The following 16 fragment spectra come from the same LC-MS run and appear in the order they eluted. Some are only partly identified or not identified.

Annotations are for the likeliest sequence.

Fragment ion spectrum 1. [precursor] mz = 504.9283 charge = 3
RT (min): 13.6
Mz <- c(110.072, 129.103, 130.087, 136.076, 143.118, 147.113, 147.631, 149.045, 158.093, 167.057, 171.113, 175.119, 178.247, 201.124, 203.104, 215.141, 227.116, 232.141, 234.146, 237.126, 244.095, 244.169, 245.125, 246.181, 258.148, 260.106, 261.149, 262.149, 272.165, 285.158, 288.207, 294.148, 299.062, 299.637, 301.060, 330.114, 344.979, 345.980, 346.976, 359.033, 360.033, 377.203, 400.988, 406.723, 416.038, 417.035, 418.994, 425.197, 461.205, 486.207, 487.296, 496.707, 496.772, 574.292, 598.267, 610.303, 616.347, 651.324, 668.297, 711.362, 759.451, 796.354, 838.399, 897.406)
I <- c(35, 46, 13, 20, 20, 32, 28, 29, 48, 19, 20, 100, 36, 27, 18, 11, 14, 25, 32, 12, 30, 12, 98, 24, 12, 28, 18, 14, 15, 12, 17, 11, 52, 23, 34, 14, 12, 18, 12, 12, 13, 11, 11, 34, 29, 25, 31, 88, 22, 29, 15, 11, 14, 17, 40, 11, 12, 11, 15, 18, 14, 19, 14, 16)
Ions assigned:
- Imm-H, 110.07
- y(1)-NH3, 158.09
- y(1), 175.12
- y(2), 232.14
- y(5)^2, 299.64
- y(4), 461.21
- y(9)^2, 496.77
- y(5), 598.27
- y(6), 711.36
Best match: PGHQTPALIHNDGR
Reliability: low, 50%

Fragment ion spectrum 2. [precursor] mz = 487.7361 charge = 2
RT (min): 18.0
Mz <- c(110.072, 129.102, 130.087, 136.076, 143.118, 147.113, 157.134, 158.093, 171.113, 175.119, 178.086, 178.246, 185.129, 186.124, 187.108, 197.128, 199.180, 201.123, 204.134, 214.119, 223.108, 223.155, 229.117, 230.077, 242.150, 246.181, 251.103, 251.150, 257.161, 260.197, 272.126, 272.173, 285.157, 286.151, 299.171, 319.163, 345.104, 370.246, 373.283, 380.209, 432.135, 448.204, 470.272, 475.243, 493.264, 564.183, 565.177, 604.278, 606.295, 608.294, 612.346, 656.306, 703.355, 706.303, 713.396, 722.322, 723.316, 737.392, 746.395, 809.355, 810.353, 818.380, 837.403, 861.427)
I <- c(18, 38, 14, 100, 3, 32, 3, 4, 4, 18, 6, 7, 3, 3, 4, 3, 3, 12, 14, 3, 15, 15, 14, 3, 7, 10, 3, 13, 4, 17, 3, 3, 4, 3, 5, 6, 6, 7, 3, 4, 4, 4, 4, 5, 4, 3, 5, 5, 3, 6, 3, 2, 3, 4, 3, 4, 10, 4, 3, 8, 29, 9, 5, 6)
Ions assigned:
- Imm-H, 110.07
- y(1)-H2O, 129.10
- y(1)-NH3, 130.09
- y(1), 147.11
- y(2)-H2O, 186.12
- y(2)-NH3, 187.11
- y(2), 204.13
- a(2), 223.16
- b(2), 251.15
- y(3), 319.16
- b(3)-H2O, 380.21
- y(4), 448.20
- b(5), 656.31
- y(6)-H2O, 706.30
- b(7)-H2O, 810.35
- y(7), 837.40
Best match: HLFEEN[+0.9840]GK
Reliability: fairly high, 90%

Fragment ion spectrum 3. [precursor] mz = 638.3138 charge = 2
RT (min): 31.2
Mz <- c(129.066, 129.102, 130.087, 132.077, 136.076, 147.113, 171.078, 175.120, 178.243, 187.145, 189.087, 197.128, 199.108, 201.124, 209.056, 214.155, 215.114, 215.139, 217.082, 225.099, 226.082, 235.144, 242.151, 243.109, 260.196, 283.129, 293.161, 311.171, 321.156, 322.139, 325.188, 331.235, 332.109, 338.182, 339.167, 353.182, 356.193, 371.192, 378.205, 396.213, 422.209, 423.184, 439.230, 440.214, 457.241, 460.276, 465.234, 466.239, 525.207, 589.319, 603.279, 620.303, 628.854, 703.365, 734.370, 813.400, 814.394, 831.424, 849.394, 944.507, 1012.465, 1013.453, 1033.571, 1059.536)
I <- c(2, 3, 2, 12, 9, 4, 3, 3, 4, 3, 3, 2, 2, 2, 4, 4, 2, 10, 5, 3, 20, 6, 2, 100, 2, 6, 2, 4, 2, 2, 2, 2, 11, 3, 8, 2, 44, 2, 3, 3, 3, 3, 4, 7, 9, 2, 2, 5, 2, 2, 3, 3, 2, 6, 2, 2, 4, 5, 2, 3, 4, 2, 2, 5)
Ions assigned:
- y(1)-H2O, 129.10
- y(1)-NH3, 130.09
- y(1), 147.11
- a(2), 189.09
- b(2), 217.08
- y(2), 260.20
- y(3), 331.24
- b(3), 332.11
- y(4), 460.28
- y(5), 589.32
- y(6), 703.37
- y(7)-NH3, 814.39
- y(7), 831.42
- y(8), 944.51
- y(9), 1059.54
Best match: TDDLQNEEALK
Reliability: fairly high, 90%

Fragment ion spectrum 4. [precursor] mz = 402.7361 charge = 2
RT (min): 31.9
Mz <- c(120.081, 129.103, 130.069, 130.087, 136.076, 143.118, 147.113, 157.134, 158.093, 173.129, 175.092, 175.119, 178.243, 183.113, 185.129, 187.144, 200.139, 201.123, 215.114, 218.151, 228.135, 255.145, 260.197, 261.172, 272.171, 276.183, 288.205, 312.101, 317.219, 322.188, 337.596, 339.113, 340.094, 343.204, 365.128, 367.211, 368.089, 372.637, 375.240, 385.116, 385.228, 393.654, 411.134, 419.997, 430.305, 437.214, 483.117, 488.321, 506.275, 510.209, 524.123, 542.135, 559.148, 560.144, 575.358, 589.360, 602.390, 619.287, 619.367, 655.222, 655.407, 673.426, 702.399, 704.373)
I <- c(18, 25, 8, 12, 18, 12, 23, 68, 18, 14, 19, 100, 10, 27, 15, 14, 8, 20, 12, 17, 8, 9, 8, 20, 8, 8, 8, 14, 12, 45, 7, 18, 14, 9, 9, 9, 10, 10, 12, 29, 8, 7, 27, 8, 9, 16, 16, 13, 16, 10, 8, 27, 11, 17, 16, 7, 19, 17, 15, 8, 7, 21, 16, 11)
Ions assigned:
- y(1)-H2O, 129.10
- y(1)-NH3, 130.09
- y(1), 147.11
- a(2), 175.09
- y(2), 260.20
- y(3), 317.22
- y(4), 430.31
- y(6), 602.39
- y(7), 673.43
Best match: MATALGLK
Reliability: fairly high, 90%

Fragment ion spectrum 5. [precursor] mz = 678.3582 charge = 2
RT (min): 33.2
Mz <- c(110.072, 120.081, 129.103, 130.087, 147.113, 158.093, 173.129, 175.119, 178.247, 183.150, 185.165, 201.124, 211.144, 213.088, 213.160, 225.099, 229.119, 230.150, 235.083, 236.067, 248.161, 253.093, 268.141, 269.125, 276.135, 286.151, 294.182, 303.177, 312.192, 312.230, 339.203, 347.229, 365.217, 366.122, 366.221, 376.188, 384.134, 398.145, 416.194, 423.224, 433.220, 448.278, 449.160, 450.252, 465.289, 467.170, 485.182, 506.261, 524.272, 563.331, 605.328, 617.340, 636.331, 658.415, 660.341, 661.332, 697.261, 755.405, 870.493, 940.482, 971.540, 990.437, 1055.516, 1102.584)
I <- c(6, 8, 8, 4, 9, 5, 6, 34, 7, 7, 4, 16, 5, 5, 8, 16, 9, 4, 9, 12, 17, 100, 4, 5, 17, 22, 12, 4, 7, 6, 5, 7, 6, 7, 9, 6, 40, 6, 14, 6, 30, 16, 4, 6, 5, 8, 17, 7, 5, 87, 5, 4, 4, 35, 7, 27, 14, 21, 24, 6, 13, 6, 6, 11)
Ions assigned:
- y(1)-NH3, 158.09
- a(2), 173.13
- y(1), 175.12
- b(2), 201.12
- y(2)-H2O, 286.15
- y(7), 755.41
- y(9), 940.48
- y(10), 1055.52
Best match: VTVDGQPVTGPER via the M+1 peak
Reliability: medium, 75%

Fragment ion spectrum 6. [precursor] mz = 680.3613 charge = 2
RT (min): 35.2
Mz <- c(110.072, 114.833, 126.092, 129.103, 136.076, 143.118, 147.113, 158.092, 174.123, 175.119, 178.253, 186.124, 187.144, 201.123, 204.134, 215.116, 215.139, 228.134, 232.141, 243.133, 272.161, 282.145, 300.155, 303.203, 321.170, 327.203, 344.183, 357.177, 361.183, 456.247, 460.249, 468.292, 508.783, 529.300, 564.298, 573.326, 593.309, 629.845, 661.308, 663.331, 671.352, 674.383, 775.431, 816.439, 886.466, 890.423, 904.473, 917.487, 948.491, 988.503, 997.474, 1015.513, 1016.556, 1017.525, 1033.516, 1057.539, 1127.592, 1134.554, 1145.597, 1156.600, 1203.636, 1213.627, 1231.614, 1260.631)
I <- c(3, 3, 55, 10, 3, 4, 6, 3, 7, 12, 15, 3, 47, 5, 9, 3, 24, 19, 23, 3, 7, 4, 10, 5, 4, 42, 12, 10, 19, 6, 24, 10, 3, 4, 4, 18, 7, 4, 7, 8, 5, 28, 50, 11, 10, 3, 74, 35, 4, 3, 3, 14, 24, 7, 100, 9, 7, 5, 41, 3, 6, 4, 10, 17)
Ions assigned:
- Imm-K(ac)-NH3, 126.09
- a(2), 129.10
- Imm-K(ac), 143.12
- y(1)-NH3, 158.09
- y(1), 175.12
- int(TI-CO), 187.14
- y(2)-NH3, 215.12
- int(TI), 215.14
- int(GK[+42.0106]), 228.13
- y(2), 232.14
- int(K[+42.0106]E-CO), 272.16
- int(K[+42.0106]E-H2O), 282.15
- int(K[+42.0106]E), 300.16
- b(3), 327.20
- int(GK[+42.0106]E), 357.18
- y(3), 361.18
- b(4), 456.25
- y(4), 460.25
- b(11)^2, 593.31
- precursor-H2O^2, 671.35
- y(6), 674.38
- y(7), 775.43
- y(8)-H2O, 886.47
- y(8), 904.47
- y(9)-H2O, 1015.51
- y(9), 1033.52
Best match: VGK[+42.0106]EETTIVEGR
Reliability: fairly high, 90%

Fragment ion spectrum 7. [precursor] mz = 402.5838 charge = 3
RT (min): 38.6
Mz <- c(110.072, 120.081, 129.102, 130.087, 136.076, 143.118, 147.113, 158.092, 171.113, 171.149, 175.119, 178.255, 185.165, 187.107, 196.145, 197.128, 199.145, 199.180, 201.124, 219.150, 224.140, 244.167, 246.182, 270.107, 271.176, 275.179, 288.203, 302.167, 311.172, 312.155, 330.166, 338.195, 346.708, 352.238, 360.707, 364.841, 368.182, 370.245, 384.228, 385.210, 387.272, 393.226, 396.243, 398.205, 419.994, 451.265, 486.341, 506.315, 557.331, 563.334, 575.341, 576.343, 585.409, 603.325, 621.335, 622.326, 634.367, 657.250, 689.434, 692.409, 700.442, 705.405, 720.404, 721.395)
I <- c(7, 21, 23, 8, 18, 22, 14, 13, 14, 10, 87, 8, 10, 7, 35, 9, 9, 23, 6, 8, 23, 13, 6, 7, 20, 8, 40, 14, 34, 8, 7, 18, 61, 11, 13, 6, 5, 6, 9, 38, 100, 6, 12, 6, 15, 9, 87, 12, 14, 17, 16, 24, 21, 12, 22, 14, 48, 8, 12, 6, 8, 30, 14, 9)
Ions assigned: nothing assigned
Best match: none found

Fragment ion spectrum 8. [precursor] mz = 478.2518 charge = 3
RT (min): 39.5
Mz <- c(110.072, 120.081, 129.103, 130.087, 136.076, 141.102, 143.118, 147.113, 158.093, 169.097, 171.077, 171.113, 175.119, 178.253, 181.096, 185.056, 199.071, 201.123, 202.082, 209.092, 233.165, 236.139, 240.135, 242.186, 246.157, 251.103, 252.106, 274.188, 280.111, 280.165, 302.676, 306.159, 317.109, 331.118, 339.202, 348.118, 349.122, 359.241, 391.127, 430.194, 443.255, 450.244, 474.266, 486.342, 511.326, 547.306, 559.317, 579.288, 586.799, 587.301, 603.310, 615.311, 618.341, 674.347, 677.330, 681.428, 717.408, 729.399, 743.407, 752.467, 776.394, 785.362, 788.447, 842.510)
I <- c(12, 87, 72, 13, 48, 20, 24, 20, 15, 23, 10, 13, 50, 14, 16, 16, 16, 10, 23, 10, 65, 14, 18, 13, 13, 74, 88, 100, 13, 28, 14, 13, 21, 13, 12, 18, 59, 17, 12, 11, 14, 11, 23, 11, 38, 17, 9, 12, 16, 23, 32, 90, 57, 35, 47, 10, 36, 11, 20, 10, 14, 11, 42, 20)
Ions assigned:
- Imm-F, 120.08
- y(1)-NH3, 158.09
- y(1), 175.12
- a(2), 233.17
- y(2), 274.19
- int(NSD), 317.11
- int(INSD), 430.19
- y(10)^2, 586.80
- y(10)^2 iso1, 587.30
- y(5), 615.31
- y(6), 743.41
Best match: FINSDLKPEDVR
Reliability: fairly high, 85%

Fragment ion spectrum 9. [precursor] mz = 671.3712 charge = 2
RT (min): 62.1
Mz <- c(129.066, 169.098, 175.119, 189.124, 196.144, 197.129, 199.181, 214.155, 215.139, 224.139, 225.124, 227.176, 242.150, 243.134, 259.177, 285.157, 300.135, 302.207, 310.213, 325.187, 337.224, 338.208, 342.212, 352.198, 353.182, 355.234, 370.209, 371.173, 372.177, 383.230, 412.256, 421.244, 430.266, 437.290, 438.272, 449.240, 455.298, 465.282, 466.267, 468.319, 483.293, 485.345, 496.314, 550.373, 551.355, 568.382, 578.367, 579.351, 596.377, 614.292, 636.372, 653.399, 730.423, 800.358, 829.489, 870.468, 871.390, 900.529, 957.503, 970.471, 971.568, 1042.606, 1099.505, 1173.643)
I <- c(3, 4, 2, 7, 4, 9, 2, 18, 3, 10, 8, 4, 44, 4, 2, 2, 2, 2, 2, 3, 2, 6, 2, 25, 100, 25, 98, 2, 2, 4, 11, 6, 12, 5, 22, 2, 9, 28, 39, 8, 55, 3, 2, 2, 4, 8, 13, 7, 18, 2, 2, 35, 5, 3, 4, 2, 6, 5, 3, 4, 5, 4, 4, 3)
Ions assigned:
- b(2), 169.10
- y(1), 175.12
- b(3), 300.14
- b(4), 371.17
- y(8), 730.42
- y(9), 829.49
- y(10), 900.53
- y(11), 971.57
- y(12), 1042.61
- y(13), 1173.64
Best match: PAMAAAVTAGIVGGR
Reliability: low, 60%

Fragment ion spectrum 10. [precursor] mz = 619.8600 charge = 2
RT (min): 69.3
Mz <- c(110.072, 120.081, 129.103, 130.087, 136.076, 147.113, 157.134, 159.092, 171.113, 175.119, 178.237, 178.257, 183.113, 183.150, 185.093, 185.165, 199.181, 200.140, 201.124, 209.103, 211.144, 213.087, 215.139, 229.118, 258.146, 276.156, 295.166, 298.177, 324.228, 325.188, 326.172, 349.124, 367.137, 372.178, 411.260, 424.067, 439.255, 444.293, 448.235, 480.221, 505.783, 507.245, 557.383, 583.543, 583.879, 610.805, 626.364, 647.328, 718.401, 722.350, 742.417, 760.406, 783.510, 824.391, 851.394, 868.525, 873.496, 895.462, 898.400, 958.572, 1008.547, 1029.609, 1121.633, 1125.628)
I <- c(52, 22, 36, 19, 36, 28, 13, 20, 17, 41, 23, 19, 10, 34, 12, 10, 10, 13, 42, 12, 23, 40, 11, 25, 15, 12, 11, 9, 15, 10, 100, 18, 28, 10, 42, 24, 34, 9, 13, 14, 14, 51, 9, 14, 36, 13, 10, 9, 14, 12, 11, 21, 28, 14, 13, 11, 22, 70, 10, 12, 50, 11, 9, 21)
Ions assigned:
- b(2), 171.11
- b(9)^2, 448.24
- b(6), 626.36
- y(8), 868.53
- b(9), 895.46
- b(10), 1008.55
- b(11), 1121.63
- y(11), 1125.63
Best match: IGAEVRPGDILV
Reliability: fairly high, 90%

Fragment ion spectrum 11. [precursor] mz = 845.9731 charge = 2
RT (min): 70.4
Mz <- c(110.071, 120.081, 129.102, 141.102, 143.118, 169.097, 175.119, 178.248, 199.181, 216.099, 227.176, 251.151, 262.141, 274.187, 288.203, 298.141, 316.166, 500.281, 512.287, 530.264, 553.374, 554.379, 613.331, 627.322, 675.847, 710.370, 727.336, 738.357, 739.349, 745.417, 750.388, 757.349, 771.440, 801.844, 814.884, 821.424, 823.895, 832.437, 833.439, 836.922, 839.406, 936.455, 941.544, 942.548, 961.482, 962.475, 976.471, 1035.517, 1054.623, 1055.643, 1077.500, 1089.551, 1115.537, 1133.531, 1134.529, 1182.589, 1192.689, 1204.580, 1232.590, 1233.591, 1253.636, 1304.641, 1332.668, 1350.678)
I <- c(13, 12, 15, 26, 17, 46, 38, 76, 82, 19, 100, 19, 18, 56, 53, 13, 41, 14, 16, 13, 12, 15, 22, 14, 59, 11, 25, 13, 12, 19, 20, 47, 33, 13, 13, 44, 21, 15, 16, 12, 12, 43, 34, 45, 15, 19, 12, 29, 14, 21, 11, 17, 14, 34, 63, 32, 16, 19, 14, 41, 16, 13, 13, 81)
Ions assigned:
- Imm-H, 110.07
- Imm-F, 120.08
- y(1)-H2O, 129.10
- a(2), 199.18
- b(2), 227.18
- y(2), 262.14
- int(PAF), 316.17
- y(4), 512.29
- int(PAFVD), 530.26
- y(5), 613.33
- y(11)^2, 627.32
- y(12)^2, 675.85
- y(6), 750.39
- y(7), 821.42
- y(8), 936.46
- y(9), 1035.52
- y(10), 1182.59
- y(11), 1253.64
- y(12)-H2O, 1332.67
- y(12), 1350.68
Best match: LLIPAFVDAHTHLDK via the M+1 peak
Reliability: high, 99%

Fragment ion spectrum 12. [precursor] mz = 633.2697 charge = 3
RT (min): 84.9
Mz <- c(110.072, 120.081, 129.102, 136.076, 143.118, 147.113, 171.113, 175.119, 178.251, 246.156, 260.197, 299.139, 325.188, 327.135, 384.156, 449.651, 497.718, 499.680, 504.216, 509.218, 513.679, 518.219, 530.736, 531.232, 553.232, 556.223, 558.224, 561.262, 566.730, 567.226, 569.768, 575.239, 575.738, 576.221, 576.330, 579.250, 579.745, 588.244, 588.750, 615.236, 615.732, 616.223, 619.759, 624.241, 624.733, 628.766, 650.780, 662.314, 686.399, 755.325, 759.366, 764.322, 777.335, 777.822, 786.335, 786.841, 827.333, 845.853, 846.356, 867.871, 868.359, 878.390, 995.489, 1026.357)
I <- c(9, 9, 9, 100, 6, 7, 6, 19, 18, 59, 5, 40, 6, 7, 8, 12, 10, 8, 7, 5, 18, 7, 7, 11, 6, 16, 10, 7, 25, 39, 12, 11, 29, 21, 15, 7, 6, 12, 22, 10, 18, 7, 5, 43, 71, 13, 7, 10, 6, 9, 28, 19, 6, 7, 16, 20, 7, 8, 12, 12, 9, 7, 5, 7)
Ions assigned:
- Imm-F, 120.08
- Imm-Y, 136.08
- y(1), 175.12
- y(2), 246.16
- a(2), 299.14
- b(2), 327.14
- b(3), 384.16
- y(5), 561.26
- y(11)^2, 650.78
- y(6), 662.31
- y(7), 759.37
- y(14)-H2O^2, 777.34
- y(14)-NH3^2, 777.82
- y(14)^2, 786.34
- y(14)^2 iso1, 786.84
- y(15)^2, 867.87
- b(8), 1026.36
Best match: YYGVDFDQLPTAEDAR, carrying a calcium ion in place of two protons (+37.947 Da) at an undetermined site
Reliability: fairly high, 90%

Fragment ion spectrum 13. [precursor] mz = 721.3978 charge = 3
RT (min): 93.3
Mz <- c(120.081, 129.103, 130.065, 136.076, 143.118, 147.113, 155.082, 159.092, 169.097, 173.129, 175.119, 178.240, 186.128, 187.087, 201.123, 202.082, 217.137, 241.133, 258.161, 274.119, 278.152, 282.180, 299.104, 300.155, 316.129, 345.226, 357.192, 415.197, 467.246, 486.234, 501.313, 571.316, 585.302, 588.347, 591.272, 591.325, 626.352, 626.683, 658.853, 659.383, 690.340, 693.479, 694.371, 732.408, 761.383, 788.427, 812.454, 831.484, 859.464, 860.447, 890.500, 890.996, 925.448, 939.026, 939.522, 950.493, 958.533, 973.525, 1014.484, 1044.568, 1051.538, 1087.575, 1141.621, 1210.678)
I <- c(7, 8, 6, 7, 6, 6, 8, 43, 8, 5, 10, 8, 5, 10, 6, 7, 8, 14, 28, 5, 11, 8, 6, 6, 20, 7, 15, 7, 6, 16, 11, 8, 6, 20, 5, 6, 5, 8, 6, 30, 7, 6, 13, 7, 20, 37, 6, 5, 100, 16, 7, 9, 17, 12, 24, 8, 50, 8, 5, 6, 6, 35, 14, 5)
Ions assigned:
- y(1)-H2O, 129.10
- y(1), 147.11
- Imm-W, 159.09
- a(2), 258.16
- y(2), 278.15
- y(19)^3, 626.35
- y(19)^3 iso1, 626.68
- y(7), 732.41
- y(16)^2, 812.45
- y(8), 831.48
- y(18)^2, 890.50
- y(18)^2 iso1, 891.00
- y(19)^2, 939.03
- y(19)^2 iso1, 939.52
- y(11), 1210.68
Best match: WVPGVGVTGVHELVGNALVMK
Reliability: fairly high, 90%

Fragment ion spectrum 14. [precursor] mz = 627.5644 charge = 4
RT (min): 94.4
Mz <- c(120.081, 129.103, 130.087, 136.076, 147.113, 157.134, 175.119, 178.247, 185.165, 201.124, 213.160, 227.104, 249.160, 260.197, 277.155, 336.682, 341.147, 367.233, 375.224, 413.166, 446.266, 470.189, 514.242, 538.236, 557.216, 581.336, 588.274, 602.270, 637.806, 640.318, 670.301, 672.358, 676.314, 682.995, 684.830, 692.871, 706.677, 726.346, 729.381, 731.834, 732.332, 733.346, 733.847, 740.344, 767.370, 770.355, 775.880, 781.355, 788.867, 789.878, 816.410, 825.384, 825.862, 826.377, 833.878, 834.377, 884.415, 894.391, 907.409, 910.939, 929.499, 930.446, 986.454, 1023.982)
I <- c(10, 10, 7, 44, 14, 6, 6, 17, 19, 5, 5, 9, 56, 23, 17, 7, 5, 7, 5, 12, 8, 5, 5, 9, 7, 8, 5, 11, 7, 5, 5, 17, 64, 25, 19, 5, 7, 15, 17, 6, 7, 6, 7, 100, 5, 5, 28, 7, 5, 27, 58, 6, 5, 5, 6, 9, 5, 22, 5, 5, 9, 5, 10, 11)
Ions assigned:
- y(1)-H2O, 129.10
- y(1)-NH3, 130.09
- Imm-Y, 136.08
- y(1), 147.11
- a(2), 249.16
- y(2), 260.20
- b(2), 277.16
- y(6)^2, 336.68
- int(PEN), 341.15
- y(3), 375.22
- int(PEAD), 413.17
- y(4), 446.27
- y(6), 672.36
- y(7), 729.38
- y(14)^2, 733.35
- y(14)^2 iso1, 733.85
- y(15)-NH3^2, 788.87
- y(8), 816.41
- y(17)^2, 910.94
- y(9), 929.50
- y(19)^2, 1023.98
Best match: YILAPENLQVGDQVISGPEADIK plus a calcium ion in place of two protons (+37.947 Da), site not determined
Reliability: fairly high, 90%

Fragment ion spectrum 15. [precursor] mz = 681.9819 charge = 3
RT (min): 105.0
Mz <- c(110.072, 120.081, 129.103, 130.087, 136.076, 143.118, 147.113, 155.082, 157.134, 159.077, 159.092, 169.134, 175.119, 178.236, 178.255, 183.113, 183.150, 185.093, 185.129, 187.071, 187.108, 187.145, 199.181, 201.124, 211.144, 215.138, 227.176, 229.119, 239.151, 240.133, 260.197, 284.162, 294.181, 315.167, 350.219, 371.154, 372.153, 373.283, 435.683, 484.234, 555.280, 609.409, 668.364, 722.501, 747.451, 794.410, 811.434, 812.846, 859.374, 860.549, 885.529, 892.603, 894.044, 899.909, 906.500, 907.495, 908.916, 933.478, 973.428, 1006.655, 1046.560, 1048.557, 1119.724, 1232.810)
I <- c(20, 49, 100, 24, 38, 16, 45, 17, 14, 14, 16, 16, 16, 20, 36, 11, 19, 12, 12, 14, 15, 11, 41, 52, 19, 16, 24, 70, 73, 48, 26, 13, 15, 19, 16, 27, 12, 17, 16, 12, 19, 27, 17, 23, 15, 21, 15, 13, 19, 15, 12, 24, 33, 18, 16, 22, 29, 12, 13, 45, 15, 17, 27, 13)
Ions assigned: nothing assigned
Best match: unknown

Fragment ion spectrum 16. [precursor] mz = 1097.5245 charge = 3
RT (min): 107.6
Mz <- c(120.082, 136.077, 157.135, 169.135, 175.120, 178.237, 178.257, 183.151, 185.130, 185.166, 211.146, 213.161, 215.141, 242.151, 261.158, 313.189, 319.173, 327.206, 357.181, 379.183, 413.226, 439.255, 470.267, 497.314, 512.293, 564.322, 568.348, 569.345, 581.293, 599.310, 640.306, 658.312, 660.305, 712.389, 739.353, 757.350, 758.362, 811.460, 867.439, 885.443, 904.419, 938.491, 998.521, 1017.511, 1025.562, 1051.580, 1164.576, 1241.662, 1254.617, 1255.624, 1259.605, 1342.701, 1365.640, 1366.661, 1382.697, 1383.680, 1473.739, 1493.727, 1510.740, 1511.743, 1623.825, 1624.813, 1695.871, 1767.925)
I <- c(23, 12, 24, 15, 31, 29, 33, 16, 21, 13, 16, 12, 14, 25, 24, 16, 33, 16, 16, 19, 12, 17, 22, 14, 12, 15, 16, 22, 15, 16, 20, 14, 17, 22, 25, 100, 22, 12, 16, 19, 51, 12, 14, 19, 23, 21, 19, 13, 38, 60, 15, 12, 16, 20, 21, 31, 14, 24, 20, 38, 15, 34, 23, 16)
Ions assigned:
- Imm-F, 120.08
- y(1), 175.12
- a(2), 215.14
- y(3), 319.17
- y(7)^2, 379.18
- int(PIEV), 439.26
- y(6), 660.31
- y(7)-H2O, 739.35
- y(7), 757.35
- b(8), 867.44
- y(8), 904.42
- b(9), 938.49
- y(9), 1017.51
- b(10), 1051.58
- y(10), 1164.58
- y(25)^2, 1382.70
- b(14)-H2O, 1493.73
- b(14), 1511.74
Best match: ELGEPIEVALPESFPVDDGMFIFPPEDGSR via the M+1 peak
Reliability: fairly high, 90%

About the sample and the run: This one is from Moorella thermoacetica ATCC 39073. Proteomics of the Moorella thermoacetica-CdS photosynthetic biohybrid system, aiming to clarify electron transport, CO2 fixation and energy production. Experimental condition: strain: ATCC 39073. Proteins were cut into peptides with trypsin. Note that the data were acquired on Orbitrap Fusion Lumos with HCD fragmentation.